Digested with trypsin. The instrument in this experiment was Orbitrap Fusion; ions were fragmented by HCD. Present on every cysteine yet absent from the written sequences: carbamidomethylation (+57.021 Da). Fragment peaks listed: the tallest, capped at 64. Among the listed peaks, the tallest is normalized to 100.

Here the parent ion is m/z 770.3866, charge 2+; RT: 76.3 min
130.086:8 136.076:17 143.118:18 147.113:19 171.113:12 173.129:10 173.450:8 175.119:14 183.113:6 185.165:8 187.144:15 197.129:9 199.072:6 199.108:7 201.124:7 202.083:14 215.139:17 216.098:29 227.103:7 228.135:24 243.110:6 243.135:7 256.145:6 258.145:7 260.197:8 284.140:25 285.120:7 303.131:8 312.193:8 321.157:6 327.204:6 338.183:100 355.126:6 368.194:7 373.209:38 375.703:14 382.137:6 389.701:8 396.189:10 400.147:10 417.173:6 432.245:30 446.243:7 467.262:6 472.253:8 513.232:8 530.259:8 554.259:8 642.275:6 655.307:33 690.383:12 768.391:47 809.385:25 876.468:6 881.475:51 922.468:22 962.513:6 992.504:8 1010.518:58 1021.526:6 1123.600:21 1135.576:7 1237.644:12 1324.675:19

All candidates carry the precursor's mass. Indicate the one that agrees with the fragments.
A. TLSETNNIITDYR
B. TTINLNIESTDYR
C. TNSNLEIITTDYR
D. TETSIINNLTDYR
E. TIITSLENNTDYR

Choice C (TNSNLEIITTDYR).

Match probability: 99%
Interpreted peaks: y2 (338.183) | y8 (1010.518) | y7 (881.475) | y6 (768.391) | y5 (655.307) | b2 (216.098) | NL internal (228.135) | y9 (1123.600) | y11 (1324.675) | IT internal (215.139) | immonium Y (136.076) | IT-CO internal (187.144) | NS internal (202.083) | y1 (175.119) | y10 (1237.644) | b4-NH3 (400.147) | IT-H2O internal (197.129) | y4 (554.259) | y8-H2O (992.504) | b3 (303.131) | b5-NH3 (513.232) | b5 (530.259) | LE internal (243.135) | b3-H2O (285.120) | y2-NH3 (321.157) | b2-NH3 (199.072) | b6-NH3 (642.275) | b4 (417.173)